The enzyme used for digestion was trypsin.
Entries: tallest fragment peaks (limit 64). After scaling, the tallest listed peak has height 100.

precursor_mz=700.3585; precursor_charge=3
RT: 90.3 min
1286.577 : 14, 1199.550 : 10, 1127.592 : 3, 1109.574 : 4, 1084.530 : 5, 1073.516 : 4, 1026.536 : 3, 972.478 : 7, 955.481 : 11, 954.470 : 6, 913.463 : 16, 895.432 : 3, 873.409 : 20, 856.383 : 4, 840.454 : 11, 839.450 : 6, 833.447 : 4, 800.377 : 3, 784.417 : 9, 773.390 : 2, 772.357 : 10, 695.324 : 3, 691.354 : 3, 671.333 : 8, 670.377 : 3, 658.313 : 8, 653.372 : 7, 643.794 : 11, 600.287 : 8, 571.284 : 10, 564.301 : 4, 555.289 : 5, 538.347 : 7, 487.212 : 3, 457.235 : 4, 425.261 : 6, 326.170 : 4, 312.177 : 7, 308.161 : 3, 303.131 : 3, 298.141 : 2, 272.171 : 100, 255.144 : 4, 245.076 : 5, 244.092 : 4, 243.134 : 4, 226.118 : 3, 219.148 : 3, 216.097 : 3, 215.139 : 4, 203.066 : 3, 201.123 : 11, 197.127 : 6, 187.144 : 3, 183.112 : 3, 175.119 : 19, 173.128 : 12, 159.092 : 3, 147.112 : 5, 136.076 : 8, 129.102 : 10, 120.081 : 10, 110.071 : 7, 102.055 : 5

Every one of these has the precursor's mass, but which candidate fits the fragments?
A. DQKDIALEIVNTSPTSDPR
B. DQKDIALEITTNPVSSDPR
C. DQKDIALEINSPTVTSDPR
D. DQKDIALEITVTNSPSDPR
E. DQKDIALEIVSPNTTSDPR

D.

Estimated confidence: 99%
Fragment annotation:
102.055: E immonium
173.128: internal TV-CO
175.119: y1
183.112: internal TV-H2O
187.144: internal IT-CO
197.127: internal IT-H2O
201.123: internal TV
203.066: internal SD
215.139: internal IT
216.097: a2
243.134: internal LE
244.092: b2
255.144: y2-NH3
272.171: y2
303.131: internal TNS
457.235: b8^2
487.212: b4
555.289: b10-H2O^2
564.301: b10^2
571.284: y5
658.313: y6
671.333: b6
772.357: y7
784.417: b7
856.383: y8-NH3
873.409: y8
913.463: b8
954.470: y9-H2O
972.478: y9
1026.536: b9
1073.516: y10
1109.574: b10-H2O
1127.592: b10